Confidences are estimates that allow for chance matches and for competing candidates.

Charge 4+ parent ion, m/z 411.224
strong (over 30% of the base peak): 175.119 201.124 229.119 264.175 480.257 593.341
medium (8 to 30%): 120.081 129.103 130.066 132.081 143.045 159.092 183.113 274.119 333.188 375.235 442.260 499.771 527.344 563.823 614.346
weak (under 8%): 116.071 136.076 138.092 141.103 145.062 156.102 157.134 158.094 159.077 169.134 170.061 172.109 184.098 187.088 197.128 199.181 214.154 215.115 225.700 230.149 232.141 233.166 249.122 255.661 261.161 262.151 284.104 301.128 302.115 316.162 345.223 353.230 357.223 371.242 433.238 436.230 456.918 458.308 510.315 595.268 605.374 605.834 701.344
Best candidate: IDWTKDLQDPVRR
Confidence: confident, 99%
Other candidates: -
Molecular formula: C72H116N22O22; Backbone bonds with an ion: 7 of 12; Protein's organism: Streptomyces peucetius; Order not fixed by the main ion series: I1-D2, L7-D9, P10-R12
Fragment matches: 158.094 is y1-NH3, 159.092 is immonium W, 169.134 is int PV-CO, 175.119 is y1, 197.128 is int PV, 201.124 is a2, 229.119 is b2, 230.149 is int TK, 255.661 is y4-NH3++, 264.175 is y4++, 274.119 is int DW-CO, 302.115 is int DW, 353.230 is int PVR, 442.260 is y7++, 499.771 is y8++, 510.315 is y4-NH3, 527.344 is y4, 563.823 is y9++, 605.834 is y10-NH3++, 614.346 is y10++

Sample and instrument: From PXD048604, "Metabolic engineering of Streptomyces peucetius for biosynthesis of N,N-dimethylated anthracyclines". Species sampled: Streptomyces peucetius subsp. caesius. The proteins underwent trypsin digestion. Instrument used: Q Exactive HF. Fragmentation used: HCD.